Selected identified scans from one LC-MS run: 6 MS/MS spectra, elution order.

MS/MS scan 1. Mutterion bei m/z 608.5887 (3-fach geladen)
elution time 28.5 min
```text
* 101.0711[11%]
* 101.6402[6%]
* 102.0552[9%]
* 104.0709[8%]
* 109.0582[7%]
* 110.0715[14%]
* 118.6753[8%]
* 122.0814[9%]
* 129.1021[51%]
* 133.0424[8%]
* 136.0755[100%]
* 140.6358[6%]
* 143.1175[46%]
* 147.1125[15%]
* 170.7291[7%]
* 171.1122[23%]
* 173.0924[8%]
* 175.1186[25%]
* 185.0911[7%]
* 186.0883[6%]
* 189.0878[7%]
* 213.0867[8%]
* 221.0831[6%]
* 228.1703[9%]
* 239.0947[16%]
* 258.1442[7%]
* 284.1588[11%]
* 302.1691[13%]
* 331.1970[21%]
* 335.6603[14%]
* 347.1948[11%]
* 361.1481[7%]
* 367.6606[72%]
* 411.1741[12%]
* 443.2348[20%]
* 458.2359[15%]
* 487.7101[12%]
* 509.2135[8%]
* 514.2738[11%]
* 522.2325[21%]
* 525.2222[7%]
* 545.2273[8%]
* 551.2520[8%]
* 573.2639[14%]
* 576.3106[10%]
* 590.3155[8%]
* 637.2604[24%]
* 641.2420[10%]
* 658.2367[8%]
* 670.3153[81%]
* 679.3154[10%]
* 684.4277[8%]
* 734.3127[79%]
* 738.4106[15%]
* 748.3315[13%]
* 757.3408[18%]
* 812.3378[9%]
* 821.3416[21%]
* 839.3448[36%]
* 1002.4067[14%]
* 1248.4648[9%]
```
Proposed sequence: AVNEHGAC(+57.02)YSPDEM(+15.99)AR via the M+1 peak - 99%
Explained intensity: 63% | Observed mass: 1822.744 Da (M+1 peak)
Fragment ions: Imm-Y (136.0755), y6-64 (670.3153), y6 (734.3127), y6(2+) (367.6606), a2 (143.1175), b8 (839.3448), y1 (175.1186), y5 (637.2604), b2 (171.1122), y4 (522.2325), y7 (821.3416), y7-64 (757.3408), y4-64 (458.2359), y5-64 (573.2639), Imm-H (110.0715), y6-64(2+) (335.6603), b9 (1002.4067), y7(2+) (411.1741), b7 (679.3154), Imm-E (102.0552), internal PD (213.0867), b5 (551.2520), Imm-C(cam) (133.0424), b10(2+) (545.2273), internal SP (185.0911)

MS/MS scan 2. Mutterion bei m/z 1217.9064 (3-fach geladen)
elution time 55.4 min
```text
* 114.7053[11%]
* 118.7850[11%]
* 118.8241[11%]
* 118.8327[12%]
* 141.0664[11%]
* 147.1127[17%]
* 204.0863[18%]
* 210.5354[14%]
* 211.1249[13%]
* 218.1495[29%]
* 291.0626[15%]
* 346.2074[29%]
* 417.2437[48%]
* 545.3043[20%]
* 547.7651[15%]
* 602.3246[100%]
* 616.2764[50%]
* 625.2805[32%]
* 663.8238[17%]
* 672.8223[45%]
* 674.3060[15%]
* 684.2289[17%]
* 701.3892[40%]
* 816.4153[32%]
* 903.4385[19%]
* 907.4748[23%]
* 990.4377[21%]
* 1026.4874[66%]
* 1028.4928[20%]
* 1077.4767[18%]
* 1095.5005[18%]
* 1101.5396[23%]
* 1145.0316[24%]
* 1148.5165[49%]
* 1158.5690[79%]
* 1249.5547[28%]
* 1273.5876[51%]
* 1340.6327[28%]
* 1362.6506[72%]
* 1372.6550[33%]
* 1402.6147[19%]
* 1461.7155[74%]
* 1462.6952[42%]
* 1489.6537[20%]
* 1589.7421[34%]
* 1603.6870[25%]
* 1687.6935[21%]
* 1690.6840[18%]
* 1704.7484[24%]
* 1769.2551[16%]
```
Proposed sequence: SRAEETSTQSATIVQGATQTNSEDGPTSDVGQAQAK via the M+1 peak - 99%
Explained intensity: 66% | Observed mass: 3650.697 Da (M+1 peak)
Fragment ions: y6 (602.3246), y12 (1158.5690), b14 (1461.7155), b13 (1362.6506), y13 (1273.5876), b12-18(2+) (616.2764), b11 (1148.5165), y4 (417.2437), b13-18(2+) (672.8223), y7 (701.3892), y8 (816.4153), b12(2+) (625.2805), y3 (346.2074), y2 (218.1495), b12 (1249.5547), y17 (1704.7484), y23(2+) (1145.0316), y11 (1101.5396), b9 (990.4377), y15 (1489.6537), y5 (545.3043), y9 (903.4385), b10 (1077.4767), y22(2+) (1095.5005), y1 (147.1127), b6 (674.3060)

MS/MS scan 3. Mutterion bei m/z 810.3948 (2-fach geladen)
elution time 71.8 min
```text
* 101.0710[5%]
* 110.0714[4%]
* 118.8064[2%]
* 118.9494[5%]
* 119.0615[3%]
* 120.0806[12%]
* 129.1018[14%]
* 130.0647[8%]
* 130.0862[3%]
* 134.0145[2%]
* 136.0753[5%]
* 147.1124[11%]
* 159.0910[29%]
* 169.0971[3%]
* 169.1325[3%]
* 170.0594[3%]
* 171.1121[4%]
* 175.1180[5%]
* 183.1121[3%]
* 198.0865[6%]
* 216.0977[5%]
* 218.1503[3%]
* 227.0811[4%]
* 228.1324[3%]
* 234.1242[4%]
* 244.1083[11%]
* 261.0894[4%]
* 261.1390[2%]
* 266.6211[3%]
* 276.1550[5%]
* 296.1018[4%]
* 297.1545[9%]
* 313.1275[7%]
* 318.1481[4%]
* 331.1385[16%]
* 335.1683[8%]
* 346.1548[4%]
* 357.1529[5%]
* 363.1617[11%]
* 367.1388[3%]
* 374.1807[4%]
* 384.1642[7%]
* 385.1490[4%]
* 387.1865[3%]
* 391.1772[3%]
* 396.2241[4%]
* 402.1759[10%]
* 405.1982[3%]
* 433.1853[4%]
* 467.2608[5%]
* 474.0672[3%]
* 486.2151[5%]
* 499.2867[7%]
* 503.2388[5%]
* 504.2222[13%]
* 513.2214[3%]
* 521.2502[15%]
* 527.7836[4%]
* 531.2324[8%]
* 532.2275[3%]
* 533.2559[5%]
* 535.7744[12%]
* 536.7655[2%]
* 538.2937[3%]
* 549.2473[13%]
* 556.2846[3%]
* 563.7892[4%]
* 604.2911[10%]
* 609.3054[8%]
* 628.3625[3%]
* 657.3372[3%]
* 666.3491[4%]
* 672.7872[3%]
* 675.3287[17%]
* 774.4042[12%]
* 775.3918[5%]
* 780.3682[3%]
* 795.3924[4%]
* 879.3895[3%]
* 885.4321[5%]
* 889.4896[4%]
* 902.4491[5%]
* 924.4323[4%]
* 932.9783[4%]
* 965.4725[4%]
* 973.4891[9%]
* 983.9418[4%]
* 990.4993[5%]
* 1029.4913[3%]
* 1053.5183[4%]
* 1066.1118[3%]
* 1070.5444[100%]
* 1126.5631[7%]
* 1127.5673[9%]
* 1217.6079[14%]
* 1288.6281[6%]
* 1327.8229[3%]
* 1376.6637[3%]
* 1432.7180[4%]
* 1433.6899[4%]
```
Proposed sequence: WGSAFPAQVAAQEEK via the M+1 peak - 99%
Explained intensity: 64% | Observed mass: 1618.775 Da (M+1 peak)
Fragment ions: y10 (1070.5444), Imm-W (159.0910), y6 (675.3287), b3 (331.1385), a5 (521.2502), y11 (1217.6079), y1-18 (129.1018), b5 (549.2473), Imm-F (120.0806), y10(2+) (535.7744), y7 (774.4042), b2 (244.1083), y1 (147.1124), y5 (604.2911), b4 (402.1759), y9 (973.4891), internal PAQ (297.1545), y11(2+) (609.3054), b5-18 (531.2324), b3-18 (313.1275), b4-18 (384.1642), internal GSA-18 (198.0865), y12 (1288.6281), y4 (533.2559), internal GSA (216.0977), y2 (276.1550), y8-17 (885.4321), internal PAQVA (467.2608), y8 (902.4491), Imm-Q (101.0710), a4 (374.1807), y10-17 (1053.5183), internal PAQV (396.2241), internal VA (171.1121), y14 (1432.7180), y3 (405.1982), internal QV (228.1324), y3-18 (387.1865), internal PAQVAA (538.2937), y1-17 (130.0862), internal PA (169.0971)

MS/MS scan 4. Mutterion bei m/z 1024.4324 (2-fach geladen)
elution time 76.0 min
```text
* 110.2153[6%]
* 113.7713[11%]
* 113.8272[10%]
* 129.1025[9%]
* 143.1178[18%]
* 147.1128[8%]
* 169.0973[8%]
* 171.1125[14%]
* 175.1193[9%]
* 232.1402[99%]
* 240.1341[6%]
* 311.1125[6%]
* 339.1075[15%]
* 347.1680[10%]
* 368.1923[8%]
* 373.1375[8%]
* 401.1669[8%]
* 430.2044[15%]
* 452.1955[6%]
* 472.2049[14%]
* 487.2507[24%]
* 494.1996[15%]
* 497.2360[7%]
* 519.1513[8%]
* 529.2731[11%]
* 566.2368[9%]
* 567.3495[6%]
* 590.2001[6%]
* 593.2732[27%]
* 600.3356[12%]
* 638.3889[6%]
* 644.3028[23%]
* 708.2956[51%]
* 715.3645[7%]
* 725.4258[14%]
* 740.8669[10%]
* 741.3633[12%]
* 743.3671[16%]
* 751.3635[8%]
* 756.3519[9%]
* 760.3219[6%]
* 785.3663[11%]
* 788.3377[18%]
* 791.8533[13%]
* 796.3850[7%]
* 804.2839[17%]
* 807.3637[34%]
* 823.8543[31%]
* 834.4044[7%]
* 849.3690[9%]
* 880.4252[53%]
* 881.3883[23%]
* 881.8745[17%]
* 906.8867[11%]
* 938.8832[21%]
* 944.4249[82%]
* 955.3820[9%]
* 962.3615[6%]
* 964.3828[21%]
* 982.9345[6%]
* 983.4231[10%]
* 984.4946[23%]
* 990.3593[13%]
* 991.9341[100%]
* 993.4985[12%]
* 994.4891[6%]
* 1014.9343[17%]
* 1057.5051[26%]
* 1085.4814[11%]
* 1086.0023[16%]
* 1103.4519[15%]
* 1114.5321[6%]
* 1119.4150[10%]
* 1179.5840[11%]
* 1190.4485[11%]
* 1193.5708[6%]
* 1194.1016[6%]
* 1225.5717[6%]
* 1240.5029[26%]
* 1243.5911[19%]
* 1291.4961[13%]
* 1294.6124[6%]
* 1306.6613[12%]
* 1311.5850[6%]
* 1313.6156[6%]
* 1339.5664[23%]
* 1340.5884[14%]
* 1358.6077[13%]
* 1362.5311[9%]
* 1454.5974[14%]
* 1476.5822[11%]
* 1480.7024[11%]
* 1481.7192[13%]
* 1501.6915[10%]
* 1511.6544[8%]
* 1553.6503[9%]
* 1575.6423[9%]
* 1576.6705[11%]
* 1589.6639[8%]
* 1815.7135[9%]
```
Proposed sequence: AVDDAGC(+57.02)DWIHVDVM(+15.99)DGR via the M+1 peak - 90%
Explained intensity: 62% | Observed mass: 2046.850 Da (M+1 peak)
Fragment ions: precursor-64(2+) (991.9341), y2 (232.1402), y8 (944.4249), y8-64 (880.4252), y6 (708.2956), y7 (807.3637), y14(2+) (823.8543), y5 (593.2732), b11 (1240.5029), y9 (1057.5051), y6-64 (644.3028), b12 (1339.5664), y16(2+) (938.8832), y10 (1243.5911), a2 (143.1178), y13(2+) (788.3377), precursor-18(2+) (1014.9343), b8 (804.2839), y7-64 (743.3671), y4-64 (430.2044), b10 (1103.4519), y4 (494.1996), b13 (1454.5974), b2 (171.1125), y11-18 (1340.5884), b5 (472.2049), y11 (1358.6077), b9 (990.3593), y14-64(2+) (791.8533), y5-64 (529.2731), y16-64(2+) (906.8867), y10-64 (1179.5840), y3 (347.1680), b16 (1815.7135), y13 (1575.6423), b14 (1553.6503), y1 (175.1193), b4 (401.1669), a9 (962.3615), y11-64 (1294.6124), y10-18 (1225.5717), a12 (1311.5850)

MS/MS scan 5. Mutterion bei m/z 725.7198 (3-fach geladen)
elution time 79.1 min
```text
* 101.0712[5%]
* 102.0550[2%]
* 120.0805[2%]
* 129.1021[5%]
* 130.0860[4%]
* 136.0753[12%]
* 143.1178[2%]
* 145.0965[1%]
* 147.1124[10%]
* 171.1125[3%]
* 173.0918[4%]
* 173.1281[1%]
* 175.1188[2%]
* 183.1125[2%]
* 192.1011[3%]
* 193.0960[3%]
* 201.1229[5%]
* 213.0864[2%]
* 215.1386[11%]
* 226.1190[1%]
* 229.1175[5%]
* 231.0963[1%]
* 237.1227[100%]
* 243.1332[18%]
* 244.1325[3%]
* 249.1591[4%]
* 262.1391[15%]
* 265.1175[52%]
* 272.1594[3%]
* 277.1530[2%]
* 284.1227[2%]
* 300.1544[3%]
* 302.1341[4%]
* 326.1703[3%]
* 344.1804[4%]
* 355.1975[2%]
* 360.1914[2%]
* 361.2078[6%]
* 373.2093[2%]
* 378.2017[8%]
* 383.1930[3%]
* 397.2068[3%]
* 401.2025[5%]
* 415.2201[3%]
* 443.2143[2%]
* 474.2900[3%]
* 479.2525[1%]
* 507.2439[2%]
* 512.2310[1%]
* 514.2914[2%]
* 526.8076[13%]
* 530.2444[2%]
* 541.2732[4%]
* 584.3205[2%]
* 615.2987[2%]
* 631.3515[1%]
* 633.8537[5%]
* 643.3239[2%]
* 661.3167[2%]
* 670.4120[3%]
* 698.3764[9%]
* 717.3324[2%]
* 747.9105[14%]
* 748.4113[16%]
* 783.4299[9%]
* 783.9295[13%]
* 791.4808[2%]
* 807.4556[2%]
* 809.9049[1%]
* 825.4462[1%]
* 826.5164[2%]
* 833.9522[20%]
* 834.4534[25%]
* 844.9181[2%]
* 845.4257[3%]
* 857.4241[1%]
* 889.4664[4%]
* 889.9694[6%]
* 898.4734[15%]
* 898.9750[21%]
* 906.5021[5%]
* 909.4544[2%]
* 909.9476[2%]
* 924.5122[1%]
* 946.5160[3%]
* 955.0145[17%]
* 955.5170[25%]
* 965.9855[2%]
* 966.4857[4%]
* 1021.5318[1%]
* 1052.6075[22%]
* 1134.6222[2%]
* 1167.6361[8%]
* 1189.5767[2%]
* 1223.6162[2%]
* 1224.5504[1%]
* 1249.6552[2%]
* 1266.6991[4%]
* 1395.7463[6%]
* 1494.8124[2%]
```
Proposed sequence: TYLETAVEVDPERPVLVDK via the M+2 peak - 99%
Explained intensity: 86% | Observed mass: 2174.138 Da (M+2 peak)
Fragment ions: a2 (237.1227), b2 (265.1175), y17(2+) isotope (955.5170), y15(2+) isotope (834.4534), y9 (1052.6075), y16(2+) isotope (898.9750), y15(2+) (833.9522), internal LE (243.1332), y17(2+) (955.0145), y13(2+) isotope (748.4113), y16(2+) (898.4734), y2 (262.1391), y13(2+) (747.9105), y9(2+) (526.8076), y14(2+) isotope (783.9295), Imm-Y (136.0753), internal LE-28 (215.1386), y1 (147.1124), y14(2+) (783.4299), y12(2+) (698.3764), b3 (378.2017), y10 (1167.6361), y16-18(2+) isotope (889.9694), y12 (1395.7463), y3 (361.2078), internal VE (229.1175), y1-18 (129.1021), internal ETAV (401.2025), y11(2+) (633.8537), internal VE-28 (201.1229), y11 (1266.6991), internal TA (173.0918), y3-17 (344.1804), y1-17 (130.0860), internal YL-28 (249.1591), y16-18(2+) (889.4664), internal ETA (302.1341), internal AV (171.1125), internal TAV (272.1594), internal AVE (300.1544), y4 (474.2900), internal LETA (415.2201), y6 (670.4120), internal YL (277.1530), internal DP (213.0864), b4 (507.2439), internal AV-28 (143.1178), Imm-E (102.0550), internal ETA-18 (284.1227), y13 (1494.8124), y7 (826.5164), internal VEVD (443.2143), b3-18 (360.1914), y10(2+) (584.3205), b6-18 (661.3167), y15-17(2+) (825.4462), internal ET (231.0963), internal TA-28 (145.0965), a4 (479.2525)

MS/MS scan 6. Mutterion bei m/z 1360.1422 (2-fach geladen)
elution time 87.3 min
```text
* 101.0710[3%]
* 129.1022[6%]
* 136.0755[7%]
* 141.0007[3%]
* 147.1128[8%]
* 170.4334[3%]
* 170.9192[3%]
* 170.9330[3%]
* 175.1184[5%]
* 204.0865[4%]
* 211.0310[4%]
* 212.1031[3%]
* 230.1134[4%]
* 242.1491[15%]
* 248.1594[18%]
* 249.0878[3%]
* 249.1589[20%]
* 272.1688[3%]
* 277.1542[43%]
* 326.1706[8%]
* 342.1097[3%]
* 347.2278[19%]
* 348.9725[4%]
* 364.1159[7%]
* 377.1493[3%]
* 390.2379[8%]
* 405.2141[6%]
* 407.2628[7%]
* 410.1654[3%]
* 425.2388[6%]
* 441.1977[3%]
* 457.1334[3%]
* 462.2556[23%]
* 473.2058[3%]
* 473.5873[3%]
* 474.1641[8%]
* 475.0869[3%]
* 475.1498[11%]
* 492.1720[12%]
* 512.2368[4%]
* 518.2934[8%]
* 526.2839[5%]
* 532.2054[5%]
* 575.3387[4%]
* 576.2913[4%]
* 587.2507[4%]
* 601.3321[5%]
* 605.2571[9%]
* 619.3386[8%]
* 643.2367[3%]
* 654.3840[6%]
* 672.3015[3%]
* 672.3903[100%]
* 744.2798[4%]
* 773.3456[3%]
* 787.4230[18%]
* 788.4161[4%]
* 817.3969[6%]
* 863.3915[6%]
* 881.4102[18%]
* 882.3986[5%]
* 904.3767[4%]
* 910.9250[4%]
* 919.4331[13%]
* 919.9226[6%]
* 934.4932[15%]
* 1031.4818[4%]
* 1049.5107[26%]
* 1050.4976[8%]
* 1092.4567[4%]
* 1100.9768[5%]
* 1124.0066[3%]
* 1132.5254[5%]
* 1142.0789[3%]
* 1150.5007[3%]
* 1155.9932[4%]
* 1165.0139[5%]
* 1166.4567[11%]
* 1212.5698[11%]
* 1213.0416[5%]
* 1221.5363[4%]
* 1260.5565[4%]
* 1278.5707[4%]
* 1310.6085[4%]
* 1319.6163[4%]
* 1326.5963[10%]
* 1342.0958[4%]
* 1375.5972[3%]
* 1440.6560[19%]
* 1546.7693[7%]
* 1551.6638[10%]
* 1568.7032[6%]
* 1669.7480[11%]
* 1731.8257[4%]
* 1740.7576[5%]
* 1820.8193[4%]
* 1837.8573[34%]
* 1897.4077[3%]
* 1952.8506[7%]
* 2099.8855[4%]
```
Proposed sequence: LYIQTM(+15.99)DPATQNNYDFDPLDVTK via the M+1 peak - 99%
Explained intensity: 74% | Observed mass: 2718.270 Da (M+1 peak)
Fragment ions: y6 (672.3903), b2 (277.1542), y16 (1837.8573), b9 (1049.5107), y4 (462.2556), a2 (249.1589), y12 (1440.6560), y3 (347.2278), y7 (787.4230), b7 (881.4102), y2 (248.1594), y8 (934.4932), internal IQ (242.1491), y16(2+) (919.4331), internal QTM(+15.99)D (492.1720), b14 (1669.7480), y10 (1212.5698), y11 (1326.5963), internal DPL (326.1706), b4 (518.2934), b3 (390.2379), y1 (147.1128), b5 (619.3386), internal TM(+15.99)D (364.1159), y17 (1952.8506), Imm-Y (136.0755), y1-18 (129.1022), b7-18 (863.3915), y6-18 (654.3840), y13 (1568.7032), internal YIQ (405.2141), internal PLDV (425.2388), b5-18 (601.3321), y21-17(2+) (1213.0416), b10-18 (1132.5254), y20(2+) (1165.0139), internal PLDVT (526.2839), y19(2+) (1100.9768), y21(2+) (1221.5363), y20-18(2+) (1155.9932), y5 (575.3387), y16-17(2+) (910.9250), y16-17 (1820.8193), y18 (2099.8855), internal QT (230.1134), y19-17(2+) (1092.4567), b9-18 (1031.4818), internal QTM(+15.99) (377.1493), Imm-Q (101.0710), b12-17 (1375.5972), internal TM(+15.99) (249.0878), internal DPLD (441.1977), internal QT-18 (212.1031)

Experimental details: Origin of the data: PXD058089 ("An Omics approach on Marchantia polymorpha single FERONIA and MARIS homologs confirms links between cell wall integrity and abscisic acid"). In terms of species, the sample is from Marchantia polymorpha. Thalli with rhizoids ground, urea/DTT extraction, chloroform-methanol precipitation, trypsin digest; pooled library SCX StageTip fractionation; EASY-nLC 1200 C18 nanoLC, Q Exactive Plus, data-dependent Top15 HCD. Digestion was done with trypsin. The peptide ions were fragmented by HCD; the mass spectrometer was Q Exactive Plus.